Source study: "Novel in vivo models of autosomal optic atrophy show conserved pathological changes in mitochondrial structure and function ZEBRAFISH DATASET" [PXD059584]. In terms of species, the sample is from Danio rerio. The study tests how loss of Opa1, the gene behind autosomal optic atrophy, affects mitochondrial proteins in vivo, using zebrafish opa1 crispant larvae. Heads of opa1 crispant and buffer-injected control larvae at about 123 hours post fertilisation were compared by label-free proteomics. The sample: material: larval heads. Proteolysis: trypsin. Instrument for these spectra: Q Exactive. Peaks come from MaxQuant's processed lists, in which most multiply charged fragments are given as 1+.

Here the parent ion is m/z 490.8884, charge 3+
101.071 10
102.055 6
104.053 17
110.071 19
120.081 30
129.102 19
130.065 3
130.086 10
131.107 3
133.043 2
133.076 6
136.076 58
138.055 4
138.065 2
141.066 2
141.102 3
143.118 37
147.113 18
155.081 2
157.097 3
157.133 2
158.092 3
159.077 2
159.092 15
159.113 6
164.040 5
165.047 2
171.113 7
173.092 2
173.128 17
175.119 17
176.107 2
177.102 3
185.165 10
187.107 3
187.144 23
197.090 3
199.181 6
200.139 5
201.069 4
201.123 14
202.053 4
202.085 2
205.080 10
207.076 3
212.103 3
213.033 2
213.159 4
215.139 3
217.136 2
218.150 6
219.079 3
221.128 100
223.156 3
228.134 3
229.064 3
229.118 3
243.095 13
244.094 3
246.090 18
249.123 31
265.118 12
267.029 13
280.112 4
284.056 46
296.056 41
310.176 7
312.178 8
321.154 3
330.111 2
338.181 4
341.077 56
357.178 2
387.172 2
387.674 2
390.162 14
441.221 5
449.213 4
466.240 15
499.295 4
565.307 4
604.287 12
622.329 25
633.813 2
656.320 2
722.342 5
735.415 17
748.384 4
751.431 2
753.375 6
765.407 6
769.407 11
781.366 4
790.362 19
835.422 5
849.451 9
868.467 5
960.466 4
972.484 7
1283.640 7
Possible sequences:
1) YEAM[Oxidation]GIWYEHR, probability 99%
Molecular formula: C67H91N17O19S
Backbone bonds with an ion: 6 of 10
Precursor neutral mass: 1469.643 Da
Residues whose order the peaks leave open: Y1-M4, G5-I6
Peak labels:
175.119: y1
312.178: y2
441.221: y3
604.287: y4
790.362: y5
960.466: y7
158.092: y1-NH3
387.172: y5-NH3 2+
265.118: a2
102.055: immonium E
104.053: immonium M
110.071: immonium H
136.076: immonium Y
159.092: immonium W